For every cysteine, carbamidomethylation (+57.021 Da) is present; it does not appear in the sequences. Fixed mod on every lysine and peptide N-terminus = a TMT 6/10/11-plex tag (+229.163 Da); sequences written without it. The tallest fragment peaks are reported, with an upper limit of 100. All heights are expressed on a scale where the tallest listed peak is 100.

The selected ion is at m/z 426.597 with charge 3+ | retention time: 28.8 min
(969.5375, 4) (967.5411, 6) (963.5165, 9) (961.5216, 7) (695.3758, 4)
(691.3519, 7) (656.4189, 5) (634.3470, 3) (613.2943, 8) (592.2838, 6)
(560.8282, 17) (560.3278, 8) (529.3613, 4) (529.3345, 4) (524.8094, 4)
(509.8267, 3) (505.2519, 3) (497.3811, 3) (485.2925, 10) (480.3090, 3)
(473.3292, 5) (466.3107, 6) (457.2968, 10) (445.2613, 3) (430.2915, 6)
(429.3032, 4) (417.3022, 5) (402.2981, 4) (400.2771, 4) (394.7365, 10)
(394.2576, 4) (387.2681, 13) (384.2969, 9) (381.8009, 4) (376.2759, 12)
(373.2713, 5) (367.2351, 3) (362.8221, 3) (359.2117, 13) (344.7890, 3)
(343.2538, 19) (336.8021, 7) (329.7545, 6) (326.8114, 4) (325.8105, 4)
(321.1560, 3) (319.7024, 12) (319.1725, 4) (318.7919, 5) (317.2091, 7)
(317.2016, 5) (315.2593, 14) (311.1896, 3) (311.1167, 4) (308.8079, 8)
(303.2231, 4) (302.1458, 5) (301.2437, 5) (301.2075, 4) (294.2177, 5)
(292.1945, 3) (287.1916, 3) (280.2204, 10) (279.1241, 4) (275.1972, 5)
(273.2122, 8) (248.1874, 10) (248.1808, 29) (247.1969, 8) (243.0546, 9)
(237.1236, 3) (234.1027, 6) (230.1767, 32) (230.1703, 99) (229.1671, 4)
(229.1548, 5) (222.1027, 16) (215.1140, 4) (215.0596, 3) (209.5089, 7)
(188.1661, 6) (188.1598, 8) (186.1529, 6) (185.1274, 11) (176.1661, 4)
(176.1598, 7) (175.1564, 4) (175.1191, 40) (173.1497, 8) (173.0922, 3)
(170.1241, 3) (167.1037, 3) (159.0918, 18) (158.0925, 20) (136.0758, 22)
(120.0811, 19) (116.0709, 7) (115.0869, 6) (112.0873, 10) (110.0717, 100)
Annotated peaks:
y1	175.12
y3	319.17
y4	505.25
y5	592.28
y6	691.35
b1^2	294.22
b3^2	387.27
b4^2	480.31
y1-NH3	158.09
y2-NH3	215.11
y3-NH3	302.15
R-NH3 immonium	112.09
W immonium	159.09
intact tag	230.17
Putative peptide: KVSWSGR
Match confidence: 90%
Modified residues: only the fixed ones | Chemical formula: C52[13C]8H98N14[15N]2O14 | Theoretical neutral mass: 1276.7658 Da | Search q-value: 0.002 | Stretches of unproven order: S5-G6

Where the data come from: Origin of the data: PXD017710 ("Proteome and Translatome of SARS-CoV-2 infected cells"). Sample source (organism): Homo sapiens. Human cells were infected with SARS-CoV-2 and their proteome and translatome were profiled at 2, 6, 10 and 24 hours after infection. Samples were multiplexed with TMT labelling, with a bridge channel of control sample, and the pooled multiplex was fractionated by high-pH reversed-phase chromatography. Recorded for this sample: run type: fraction series; material: cells; fraction: 8. Peptides were generated by digestion with trypsin. Measured on Q Exactive HF (HCD).